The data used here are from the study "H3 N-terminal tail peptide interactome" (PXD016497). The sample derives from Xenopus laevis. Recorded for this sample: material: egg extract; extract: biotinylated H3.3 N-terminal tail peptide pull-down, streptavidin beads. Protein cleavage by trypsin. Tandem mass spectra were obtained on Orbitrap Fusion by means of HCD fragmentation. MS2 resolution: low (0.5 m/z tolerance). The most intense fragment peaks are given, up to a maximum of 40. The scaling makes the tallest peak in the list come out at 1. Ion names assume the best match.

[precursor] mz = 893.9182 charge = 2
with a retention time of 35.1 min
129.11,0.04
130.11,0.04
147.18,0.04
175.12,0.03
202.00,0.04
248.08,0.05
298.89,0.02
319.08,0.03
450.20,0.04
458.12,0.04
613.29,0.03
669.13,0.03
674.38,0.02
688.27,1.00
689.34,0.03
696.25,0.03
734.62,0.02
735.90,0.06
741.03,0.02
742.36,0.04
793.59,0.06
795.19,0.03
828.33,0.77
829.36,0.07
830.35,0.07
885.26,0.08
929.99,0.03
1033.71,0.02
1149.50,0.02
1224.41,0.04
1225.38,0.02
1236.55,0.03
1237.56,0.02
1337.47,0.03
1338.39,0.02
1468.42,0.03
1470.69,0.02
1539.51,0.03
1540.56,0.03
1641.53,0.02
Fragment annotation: {"147.18": "y1 +K", "248.08": "y2 +T", "319.08": "y3 +A", "450.20": "y4 +M", "1149.50": "y10", "1236.55": "y11 +S", "1470.69": "y13 +YA", "735.90": "y13^2", "793.59": "y14^2 +D", "202.00": "b2 +NS", "1224.41": "b11", "1337.47": "b12 +I", "1468.42": "b13 +M", "1539.51": "b14 +A", "129.11": "y1-18", "674.38": "y6-18", "828.33": "y15-18^2", "1225.38": "b11+i", "1237.56": "y11+i", "1338.39": "b12+i", "1540.56": "b14+i"}
Top hit: NSDYASATREEIMATK [0.99]
PTMs: none | Molecular formula: C73H119N21O29S | Error: +0.8 ppm | Backbone bonds with an ion: 9 of 15 | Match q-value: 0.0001 | Precursor neutral mass: 1785.822 Da